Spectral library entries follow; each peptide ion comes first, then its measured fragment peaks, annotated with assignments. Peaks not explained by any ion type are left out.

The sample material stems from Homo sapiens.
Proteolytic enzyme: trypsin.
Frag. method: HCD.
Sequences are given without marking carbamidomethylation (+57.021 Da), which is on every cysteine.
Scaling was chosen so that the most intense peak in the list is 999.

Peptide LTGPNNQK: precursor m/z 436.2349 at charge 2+
127.09 101 internal-GP-CO
129.10 164 y1-H2O
130.09 90 y1-NH3
147.11 83 y1
155.08 57 internal-GP
159.08 84 internal-TG
187.14 774 a2
197.13 170 b2-H2O
212.10 85 internal-PN
215.14 246 b2
243.11 49 internal-NQ
254.15 106 b3-H2O
258.14 148 y2-NH3
275.17 89 y2
300.66 277 y5^2+
329.17 78 y6^2+
372.19 94 y3-NH3
383.17 172 internal-GPNN
389.21 194 y3
454.20 52 internal-PNNQ
486.23 51 y4-NH3
503.25 157 y4
583.28 118 y5-NH3
600.31 458 y5
640.30 185 y6-NH3
657.33 999 y6
741.35 93 y7-NH3
758.38 410 y7
Est. probability: 99%

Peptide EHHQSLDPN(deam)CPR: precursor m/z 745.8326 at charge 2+
110.07 182 Imm-H
133.04 14 Imm-C(cam)
175.12 17 y1
249.10 113 b2-H2O
255.15 36 y2-NH3
266.13 128 internal-HQ
267.11 250 b2
272.17 85 y2
275.13 12 internal-HH
358.16 32 b6-NH3^2+
386.16 194 b3-H2O
404.17 148 b3
514.22 75 b4-H2O
532.23 68 b4
603.77 40 y10-H2O^2+
612.78 410 y10^2+
619.26 17 b5
627.26 14 y5-NH3
644.29 999 y5
681.30 55 y11^2+
714.33 17 b6-H2O
736.82 290 precursor-H2O^2+
759.31 66 y6
829.36 89 b7-H2O
847.38 115 b7
872.40 58 y7
959.43 257 y8
1069.48 15 y9-H2O
1070.46 72 y9-NH3
1087.49 200 y9
1224.55 96 y10
Est. probability: 99%

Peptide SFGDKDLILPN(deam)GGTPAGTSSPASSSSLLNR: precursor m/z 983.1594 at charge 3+
141.10 59 internal-PA-CO
169.10 166 internal-PA
175.12 80 y1
207.11 95 a2
226.12 98 internal-PAG
270.11 57 internal-PN(deam)G
327.13 87 internal-PN(deam)GG
327.17 87 internal-GTPA
402.24 124 y3
407.16 76 b4
428.18 198 internal-PN(deam)GGT
516.28 111 y10^2+
602.36 83 y5
650.28 110 b6
689.39 133 y6
757.88 55 y16-NH3^2+
763.36 269 b7
766.39 301 y16^2+
776.42 166 y7
858.43 116 b8-H2O
863.45 159 y8
876.44 419 b8
979.97 357 y21^2+
989.53 474 b9
1013.53 60 y10-H2O
1031.54 999 y10
1118.58 395 y11
1205.61 361 y12
1363.68 396 y14
1434.70 108 y15
1513.73 72 b15
1531.77 533 y16
Est. probability: 99%